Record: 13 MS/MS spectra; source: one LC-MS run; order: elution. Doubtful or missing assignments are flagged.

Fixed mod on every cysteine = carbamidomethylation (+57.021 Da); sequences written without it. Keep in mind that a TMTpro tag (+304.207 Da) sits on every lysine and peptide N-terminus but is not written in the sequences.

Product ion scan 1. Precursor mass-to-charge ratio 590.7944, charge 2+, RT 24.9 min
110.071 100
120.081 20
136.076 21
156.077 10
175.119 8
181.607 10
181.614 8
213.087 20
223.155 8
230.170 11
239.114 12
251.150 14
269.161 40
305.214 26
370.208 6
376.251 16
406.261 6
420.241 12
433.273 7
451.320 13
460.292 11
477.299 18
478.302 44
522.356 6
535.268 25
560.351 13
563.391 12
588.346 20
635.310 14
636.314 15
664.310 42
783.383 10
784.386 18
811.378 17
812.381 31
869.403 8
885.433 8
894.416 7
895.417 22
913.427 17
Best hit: DDEFTHL [95%]
Fragment annotation: 110.071 [immonium H], 664.310 [b3], 269.161 [y2], 305.214 [intact tag], 535.268 [b2], 120.081 [immonium F], 811.378 [b4], 636.314 [a3], 251.150 [y2-H2O], 420.241 [b1], 783.383 [a4], 894.416 [b5-H2O], 370.208 [y3]

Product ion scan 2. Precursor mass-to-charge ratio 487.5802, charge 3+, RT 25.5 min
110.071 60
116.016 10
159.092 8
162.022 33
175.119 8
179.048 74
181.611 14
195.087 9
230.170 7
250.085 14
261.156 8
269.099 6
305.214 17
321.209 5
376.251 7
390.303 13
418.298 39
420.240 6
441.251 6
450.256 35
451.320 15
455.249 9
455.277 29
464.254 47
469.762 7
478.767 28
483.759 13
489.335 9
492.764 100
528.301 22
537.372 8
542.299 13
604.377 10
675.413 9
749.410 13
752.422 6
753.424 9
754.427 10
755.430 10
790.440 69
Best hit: LWADHGVQAC [99%]
Fragment annotation: 492.764 [b6++], 179.048 [y1], 790.440 [b4], 110.071 [immonium H], 464.254 [b5++], 418.298 [b1], 305.214 [intact tag], 250.085 [y2], 483.759 [b6-H2O++], 390.303 [a1], 542.299 [b7++], 604.377 [b2], 675.413 [b3], 195.087 [internal-HG], 455.249 [b5-H2O++], 159.092 [immonium W]

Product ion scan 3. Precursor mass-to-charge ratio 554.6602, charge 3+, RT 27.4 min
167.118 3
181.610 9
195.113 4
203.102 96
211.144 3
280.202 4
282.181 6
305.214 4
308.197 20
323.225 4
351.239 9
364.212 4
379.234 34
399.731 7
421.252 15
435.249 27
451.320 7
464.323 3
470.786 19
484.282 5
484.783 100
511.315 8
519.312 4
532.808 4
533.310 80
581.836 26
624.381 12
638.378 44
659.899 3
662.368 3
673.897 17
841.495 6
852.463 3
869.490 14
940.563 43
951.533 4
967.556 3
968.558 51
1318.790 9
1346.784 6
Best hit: RHEAAVPPLAIPS [99%]
Fragment annotation: 484.783 [b6++], 203.102 [y2], 533.310 [b7++], 968.558 [b6], 638.378 [b9++], 940.563 [a6], 379.234 [internal-PPLA], 435.249 [b5++], 581.836 [b8++], 308.197 [internal-PPL], 673.897 [b10++], 869.490 [b5], 1318.790 [a10], 399.731 [b4++], 1346.784 [b10], 841.495 [a5], 282.181 [internal-PLA], 951.533 [b6-NH3], 364.212 [b3++], 305.214 [intact tag], 195.113 [internal-PP], 211.144 [internal-PL], 852.463 [b5-NH3], 167.118 [internal-PP-CO]

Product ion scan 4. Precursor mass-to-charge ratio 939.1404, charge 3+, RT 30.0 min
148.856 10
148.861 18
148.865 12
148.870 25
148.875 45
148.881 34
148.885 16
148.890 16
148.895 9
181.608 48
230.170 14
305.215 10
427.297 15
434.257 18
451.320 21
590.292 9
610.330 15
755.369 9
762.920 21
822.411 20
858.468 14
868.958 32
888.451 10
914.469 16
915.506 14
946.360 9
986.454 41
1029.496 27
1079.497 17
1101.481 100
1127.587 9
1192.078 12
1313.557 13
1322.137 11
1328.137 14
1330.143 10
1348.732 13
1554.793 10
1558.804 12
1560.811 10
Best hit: EVMNADDPDLQRPDEEAIK with a sodium ion in place of a proton (+21.982 Da) (unlocalised) [40%]
Fragment annotation: 868.958 [y12++], 762.920 [y10++], 451.320 [y1], 434.257 [b1], 1079.497 [b7], 915.506 [y5], 305.215 [intact tag], 1127.587 [y7]

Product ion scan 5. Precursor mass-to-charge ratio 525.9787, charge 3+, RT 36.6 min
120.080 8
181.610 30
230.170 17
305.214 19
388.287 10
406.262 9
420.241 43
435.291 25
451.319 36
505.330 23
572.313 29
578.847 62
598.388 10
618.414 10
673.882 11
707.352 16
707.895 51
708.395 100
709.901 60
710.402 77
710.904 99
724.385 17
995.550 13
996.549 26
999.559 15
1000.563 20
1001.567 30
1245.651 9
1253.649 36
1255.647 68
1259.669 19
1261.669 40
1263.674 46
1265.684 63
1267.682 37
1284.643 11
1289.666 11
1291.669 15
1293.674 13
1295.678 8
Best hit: not identified

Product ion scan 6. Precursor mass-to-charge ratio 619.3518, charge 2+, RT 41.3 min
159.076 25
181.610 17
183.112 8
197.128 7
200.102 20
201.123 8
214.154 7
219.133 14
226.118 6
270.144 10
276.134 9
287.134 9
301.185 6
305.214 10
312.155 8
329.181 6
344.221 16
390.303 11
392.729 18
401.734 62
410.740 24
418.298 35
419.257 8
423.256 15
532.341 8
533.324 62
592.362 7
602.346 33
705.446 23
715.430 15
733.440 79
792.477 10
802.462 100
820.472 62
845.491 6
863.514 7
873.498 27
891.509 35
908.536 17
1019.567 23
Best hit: IDSLSAQLS [99%]
Fragment annotation: 802.462 [b5-H2O], 733.440 [b4], 820.472 [b5], 533.324 [b2], 891.509 [b6], 418.298 [b1], 602.346 [b3-H2O], 873.498 [b6-H2O], 159.076 [internal-SA], 705.446 [a4], 1019.567 [b7], 200.102 [internal-AQ], 715.430 [b4-H2O], 219.133 [y2], 390.303 [a1], 792.477 [a5], 305.214 [intact tag], 287.134 [internal-SAQ], 201.123 [y2-H2O], 592.362 [a3], 863.514 [a6], 329.181 [y3-H2O]

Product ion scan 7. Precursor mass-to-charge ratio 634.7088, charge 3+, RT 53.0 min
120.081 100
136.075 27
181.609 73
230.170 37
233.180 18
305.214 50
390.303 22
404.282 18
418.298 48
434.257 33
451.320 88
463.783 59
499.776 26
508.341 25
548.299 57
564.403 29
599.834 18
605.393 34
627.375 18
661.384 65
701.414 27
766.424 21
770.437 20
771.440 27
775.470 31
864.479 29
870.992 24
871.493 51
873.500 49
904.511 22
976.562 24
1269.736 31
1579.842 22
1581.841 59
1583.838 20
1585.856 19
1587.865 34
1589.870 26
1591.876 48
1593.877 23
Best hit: no peptide assigned

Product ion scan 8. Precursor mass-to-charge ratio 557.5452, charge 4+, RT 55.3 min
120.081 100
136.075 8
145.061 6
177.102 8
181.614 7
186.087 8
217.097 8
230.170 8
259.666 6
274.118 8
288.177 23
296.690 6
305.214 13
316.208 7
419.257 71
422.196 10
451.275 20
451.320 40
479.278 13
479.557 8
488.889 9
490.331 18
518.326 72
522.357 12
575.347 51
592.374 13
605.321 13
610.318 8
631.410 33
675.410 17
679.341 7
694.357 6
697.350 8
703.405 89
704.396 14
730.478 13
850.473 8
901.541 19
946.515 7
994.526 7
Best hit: NEGVIEFVSYSDMK at M+1 [55%]
Fragment annotation: 120.081 [immonium F], 419.257 [b1], 451.320 [y1], 704.396 [b4], 605.321 [b3], 305.214 [intact tag], 136.075 [immonium Y], 946.515 [b6]

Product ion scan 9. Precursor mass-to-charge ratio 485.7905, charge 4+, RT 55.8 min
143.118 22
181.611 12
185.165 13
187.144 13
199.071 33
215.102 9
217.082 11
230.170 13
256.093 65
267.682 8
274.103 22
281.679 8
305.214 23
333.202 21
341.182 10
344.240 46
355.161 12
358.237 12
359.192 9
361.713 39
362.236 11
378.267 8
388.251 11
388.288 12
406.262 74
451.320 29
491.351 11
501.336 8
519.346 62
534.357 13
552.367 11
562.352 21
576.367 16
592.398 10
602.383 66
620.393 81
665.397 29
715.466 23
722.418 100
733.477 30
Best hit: TLTIVDTGIGMT[Dehydrated]K [45%]; or TLTLVDTGIGMT[Dehydrated]K [45%]
Mass alone cannot separate the I and L versions.
Fragment annotation, taking the likeliest candidate: 722.418 [y4], 620.393 [b3], 406.262 [b1], 602.383 [b3-H2O], 256.093 [internal-DTG-H2O], 519.346 [b2], 361.713 [y4++], 199.071 [internal-DT-H2O], 733.477 [b4], 665.397 [y3], 451.320 [y1], 715.466 [b4-H2O], 305.214 [intact tag], 274.103 [internal-DTG], 333.202 [y3++], 534.357 [y2], 217.082 [internal-DT], 491.351 [a2], 592.398 [a3], 215.102 [internal-VD], 501.336 [b2-H2O], 378.267 [a1], 267.682 [y2++]

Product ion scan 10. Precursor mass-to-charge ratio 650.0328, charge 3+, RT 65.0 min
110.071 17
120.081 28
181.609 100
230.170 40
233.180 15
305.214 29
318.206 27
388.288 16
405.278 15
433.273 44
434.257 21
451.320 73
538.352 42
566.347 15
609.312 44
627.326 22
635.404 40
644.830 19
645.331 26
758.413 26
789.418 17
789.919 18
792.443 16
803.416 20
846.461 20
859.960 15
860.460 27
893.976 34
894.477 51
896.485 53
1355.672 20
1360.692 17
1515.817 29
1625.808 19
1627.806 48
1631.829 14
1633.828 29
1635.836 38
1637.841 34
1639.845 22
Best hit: no confident match

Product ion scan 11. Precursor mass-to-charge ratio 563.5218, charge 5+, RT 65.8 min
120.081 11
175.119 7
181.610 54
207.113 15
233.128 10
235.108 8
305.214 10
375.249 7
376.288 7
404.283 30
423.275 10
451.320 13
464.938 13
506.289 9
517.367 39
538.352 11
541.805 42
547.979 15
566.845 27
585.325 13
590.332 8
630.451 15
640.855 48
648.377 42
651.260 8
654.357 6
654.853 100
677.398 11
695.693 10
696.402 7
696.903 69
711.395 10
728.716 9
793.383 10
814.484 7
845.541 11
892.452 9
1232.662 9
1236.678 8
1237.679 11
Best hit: VLIVSEDPELPYMRPPLSK with a sodium ion in place of a proton (+21.982 Da); the site is not settled [90%]
Fragment annotation: 696.903 [y9++], 648.377 [y8++], 517.367 [b2], 404.283 [b1], 566.845 [y7++], 630.451 [b3], 464.938 [y9+++], 451.320 [y1], 538.352 [y2], 845.541 [y5], 305.214 [intact tag], 423.275 [y5++], 695.693 [y15+++], 728.716 [y16+++], 376.288 [a1]

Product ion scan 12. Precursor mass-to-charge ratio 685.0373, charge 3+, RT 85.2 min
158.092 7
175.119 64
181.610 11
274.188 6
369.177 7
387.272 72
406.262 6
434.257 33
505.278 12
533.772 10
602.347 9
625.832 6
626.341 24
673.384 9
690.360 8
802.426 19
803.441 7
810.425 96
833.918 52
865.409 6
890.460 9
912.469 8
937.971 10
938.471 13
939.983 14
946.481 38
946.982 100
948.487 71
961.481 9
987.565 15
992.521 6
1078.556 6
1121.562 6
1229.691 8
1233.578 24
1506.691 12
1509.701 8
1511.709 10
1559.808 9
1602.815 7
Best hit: EPAAEIEALLGMDLVR with a sodium ion in place of a proton (+21.982 Da); the site is not settled [90%]
Fragment annotation: 810.425 [y15++], 387.272 [y3], 175.119 [y1], 434.257 [b1], 626.341 [y11++], 802.426 [b5], 987.565 [y9], 673.384 [b4], 602.347 [b3], 690.360 [y6], 1602.815 [y15-NH3], 369.177 [internal-PAAE], 803.441 [y7], 158.092 [y1-NH3], 274.188 [y2], 406.262 [a1], 1121.562 [y10-NH3]

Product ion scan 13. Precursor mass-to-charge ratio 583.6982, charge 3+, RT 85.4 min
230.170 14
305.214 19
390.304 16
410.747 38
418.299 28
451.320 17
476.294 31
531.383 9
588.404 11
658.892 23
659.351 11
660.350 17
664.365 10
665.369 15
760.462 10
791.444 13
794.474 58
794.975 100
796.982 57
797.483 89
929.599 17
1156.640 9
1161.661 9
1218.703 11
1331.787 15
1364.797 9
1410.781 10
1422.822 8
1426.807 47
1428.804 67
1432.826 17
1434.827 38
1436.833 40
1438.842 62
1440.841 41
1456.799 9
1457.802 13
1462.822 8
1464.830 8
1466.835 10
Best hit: not identified

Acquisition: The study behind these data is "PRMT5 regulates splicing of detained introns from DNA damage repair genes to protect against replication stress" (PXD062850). This sample is of Homo sapiens origin. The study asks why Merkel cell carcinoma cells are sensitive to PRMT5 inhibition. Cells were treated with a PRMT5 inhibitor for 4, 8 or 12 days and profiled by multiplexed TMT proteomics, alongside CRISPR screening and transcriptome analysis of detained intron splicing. Urea lysis, reduction and alkylation, chloroform-methanol precipitation, LysC/trypsin digestion, TMT labelling, basic pH reversed-phase fractionation (96 concatenated to 24, 12 analysed), LC-MS/MS on Orbitrap Eclipse. The protein sample was treated with trypsin for digestion. Mass spectrometer Orbitrap Eclipse, fragmentation HCD.